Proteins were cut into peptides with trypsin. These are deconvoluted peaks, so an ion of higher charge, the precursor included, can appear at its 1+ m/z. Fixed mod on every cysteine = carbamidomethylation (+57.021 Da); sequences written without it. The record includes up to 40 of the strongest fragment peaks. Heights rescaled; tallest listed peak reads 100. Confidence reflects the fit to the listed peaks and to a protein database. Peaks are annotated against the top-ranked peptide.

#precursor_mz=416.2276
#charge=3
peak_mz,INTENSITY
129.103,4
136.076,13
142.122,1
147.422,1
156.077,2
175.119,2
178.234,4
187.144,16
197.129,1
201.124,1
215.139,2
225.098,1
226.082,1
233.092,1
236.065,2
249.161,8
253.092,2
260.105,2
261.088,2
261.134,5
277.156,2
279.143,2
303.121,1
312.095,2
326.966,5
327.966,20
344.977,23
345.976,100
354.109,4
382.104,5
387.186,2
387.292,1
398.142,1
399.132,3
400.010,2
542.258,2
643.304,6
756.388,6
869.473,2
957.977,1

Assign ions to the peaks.
* 542.258 = y4
* 643.304 = y5 +T
* 756.388 = y6 +I
* 869.473 = y7 +L
* 215.139 = b2 +TI
* 129.103 = y1-H2O
* 387.186 = y3-H2O
* 197.129 = b2-H2O
* 187.144 = a2
* 136.076 = Y immonium

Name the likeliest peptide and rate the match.
TIYLITHEEK - very high

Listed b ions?
b2.